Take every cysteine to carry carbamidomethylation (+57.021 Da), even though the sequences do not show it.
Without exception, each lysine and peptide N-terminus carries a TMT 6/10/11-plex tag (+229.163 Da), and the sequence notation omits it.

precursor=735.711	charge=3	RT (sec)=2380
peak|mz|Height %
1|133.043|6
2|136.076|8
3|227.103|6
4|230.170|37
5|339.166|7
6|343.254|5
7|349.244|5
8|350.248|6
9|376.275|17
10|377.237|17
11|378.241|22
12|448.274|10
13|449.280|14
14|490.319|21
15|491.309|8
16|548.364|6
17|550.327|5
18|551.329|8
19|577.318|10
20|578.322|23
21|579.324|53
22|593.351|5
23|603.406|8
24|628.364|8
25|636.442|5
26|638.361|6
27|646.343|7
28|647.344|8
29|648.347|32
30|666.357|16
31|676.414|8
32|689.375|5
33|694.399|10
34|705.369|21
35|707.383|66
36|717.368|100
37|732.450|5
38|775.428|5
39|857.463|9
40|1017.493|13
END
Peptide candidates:
1. SLYTYCPETEEINK	90%
Mods: only the fixed ones
Molecular formula: C92[13C]8H155N19[15N]2O32S
Explained intensity: 22%
Backbone bonds with an ion: 8 of 13
Source protein: Calmodulin-regulated spectrin-associated protein 2 (Camsap2, D4AEC2)
Organism: Rattus norvegicus
Observed mass: 2204.111 Da
Order not shown by the fragments: S1-Y3, P7-E10
Peak assignments:
133.043 → imm(C(cam))
136.076 → imm(Y)
230.170 → intact tag
376.275 → y1
490.319 → y2
593.351 → b3
603.406 → y3
694.399 → b4
732.450 → y4
857.463 → b5
1017.493 → b6

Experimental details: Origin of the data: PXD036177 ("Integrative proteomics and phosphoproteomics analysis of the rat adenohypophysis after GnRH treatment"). Origin (species): Rattus norvegicus. Digestion enzyme: trypsin. Which instrument and fragmentation? Q Exactive HF and HCD.